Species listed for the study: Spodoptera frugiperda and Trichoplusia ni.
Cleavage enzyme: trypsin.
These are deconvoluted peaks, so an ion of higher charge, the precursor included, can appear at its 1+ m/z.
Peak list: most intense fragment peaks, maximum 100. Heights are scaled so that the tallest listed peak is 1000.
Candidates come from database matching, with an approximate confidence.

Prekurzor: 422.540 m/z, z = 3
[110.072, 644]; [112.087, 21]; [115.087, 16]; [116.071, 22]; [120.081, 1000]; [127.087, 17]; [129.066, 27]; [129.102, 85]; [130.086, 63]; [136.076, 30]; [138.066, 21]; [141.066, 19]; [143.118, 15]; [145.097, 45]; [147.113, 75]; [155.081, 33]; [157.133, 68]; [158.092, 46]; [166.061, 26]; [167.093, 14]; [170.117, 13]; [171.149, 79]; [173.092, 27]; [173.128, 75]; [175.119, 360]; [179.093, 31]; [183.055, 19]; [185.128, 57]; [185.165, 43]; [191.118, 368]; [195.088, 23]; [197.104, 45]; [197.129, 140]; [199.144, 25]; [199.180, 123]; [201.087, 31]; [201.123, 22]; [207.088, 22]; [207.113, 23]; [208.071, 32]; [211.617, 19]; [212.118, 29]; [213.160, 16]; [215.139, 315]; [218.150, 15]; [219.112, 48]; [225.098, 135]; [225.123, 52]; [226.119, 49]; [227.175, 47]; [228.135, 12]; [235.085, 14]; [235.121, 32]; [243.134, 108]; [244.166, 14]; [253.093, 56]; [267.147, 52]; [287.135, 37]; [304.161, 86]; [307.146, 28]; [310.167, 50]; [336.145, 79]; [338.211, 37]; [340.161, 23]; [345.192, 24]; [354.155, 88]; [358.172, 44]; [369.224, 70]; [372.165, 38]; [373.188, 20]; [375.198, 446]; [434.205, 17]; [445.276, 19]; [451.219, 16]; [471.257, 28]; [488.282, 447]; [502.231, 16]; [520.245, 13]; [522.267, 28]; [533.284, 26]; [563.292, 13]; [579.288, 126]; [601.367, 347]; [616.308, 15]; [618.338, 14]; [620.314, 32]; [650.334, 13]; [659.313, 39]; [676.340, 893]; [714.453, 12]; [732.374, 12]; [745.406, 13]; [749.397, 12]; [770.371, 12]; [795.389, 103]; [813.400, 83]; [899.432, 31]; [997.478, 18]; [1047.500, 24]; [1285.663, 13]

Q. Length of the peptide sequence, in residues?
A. Peptide length = 11 residues.

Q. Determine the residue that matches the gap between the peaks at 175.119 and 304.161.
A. They sit 129.042 apart, and that matches glutamate (E) (residue mass 129.043).

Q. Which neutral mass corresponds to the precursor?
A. 1264.598 Da; that is (m/z − 1.00728) times 3.

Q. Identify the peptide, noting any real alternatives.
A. AFFSHPGAFER
Posterior probability: 99%

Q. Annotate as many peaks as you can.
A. Imm-F = 120.081, y6 = 676.340, Imm-H = 110.072, a2 = 191.118, y1 = 175.119, internal SH = 225.098, y5 = 579.288, y7-H2O = 795.389, internal FSH-H2O = 354.155, y2 = 304.161, y7 = 813.400, y3++ = 226.119, b2 = 219.112, y1-NH3 = 158.092, internal SH-CO = 197.104, y6-NH3 = 659.313, internal FSH = 372.165, y2-NH3 = 287.135, internal PG = 155.081, internal HP = 235.121, y4 = 522.267, internal GA = 129.066, y9 = 1047.500, internal SH-H2O = 207.088, Imm-R-NH3 = 112.087, internal PGAF = 373.188, internal PG-CO = 127.087, y3-NH3 = 434.205, internal PGAFE = 502.231

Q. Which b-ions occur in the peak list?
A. b2.

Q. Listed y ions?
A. y1, y2, y3, y4, y5, y6, y7 and y9.

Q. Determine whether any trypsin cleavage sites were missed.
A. No missed sites.